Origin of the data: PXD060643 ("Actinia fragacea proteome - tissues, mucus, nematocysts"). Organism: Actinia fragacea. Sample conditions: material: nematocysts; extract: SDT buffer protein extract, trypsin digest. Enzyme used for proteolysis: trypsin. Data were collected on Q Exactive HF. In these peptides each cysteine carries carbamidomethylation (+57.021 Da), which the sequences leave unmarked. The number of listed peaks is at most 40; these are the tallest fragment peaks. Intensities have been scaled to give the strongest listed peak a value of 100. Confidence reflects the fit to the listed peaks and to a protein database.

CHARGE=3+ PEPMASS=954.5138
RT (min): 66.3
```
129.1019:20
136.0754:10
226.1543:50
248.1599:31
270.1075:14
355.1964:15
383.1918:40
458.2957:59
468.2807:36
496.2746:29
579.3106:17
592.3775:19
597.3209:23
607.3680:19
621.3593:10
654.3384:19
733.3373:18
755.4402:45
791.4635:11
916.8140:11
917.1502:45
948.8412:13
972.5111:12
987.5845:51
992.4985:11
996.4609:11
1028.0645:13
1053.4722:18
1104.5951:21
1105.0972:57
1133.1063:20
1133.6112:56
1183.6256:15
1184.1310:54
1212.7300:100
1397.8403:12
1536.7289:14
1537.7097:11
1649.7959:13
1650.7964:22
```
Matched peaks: {"y_2 +TK": 248.1599, "y_4 +PL": 458.2957, "y_5 +Y": 621.3593, "y_7 +GL": 791.4635, "y_9 +PV": 987.5845, "y_11 +PK": 1212.7300, "y_21++": 1104.5951, "y_22++ +G": 1133.1063, "y_23++ +T": 1183.6256, "y_27+++": 916.8140, "b_4": 383.1918, "b_5 +I": 496.2746, "b_6 +T": 597.3209, "b_7 +G": 654.3384, "b_11": 992.4985, "b_17": 1649.7959, "y_1-H2O": 129.1019, "b_6-H2O": 579.3106, "a_4": 355.1964, "a_5": 468.2807, "precursor-NH3+++": 948.8412, "PK internal": 226.1543, "PDG internal": 270.1075, "PKPVGL internal": 592.3775, "immonium Y": 136.0754, "b_17 iso1": 1650.7964}
Suggested sequence: LPDGITGPGPSSEQEAIPKPVGLYPLTK
Certainty: probable, 90%
Calculated mass: 2860.5222 Da
Mass error: -0.9 ppm
From protein: Uncharacterized protein LOC116301037 (LOC116301037, A0A6P8IGJ0)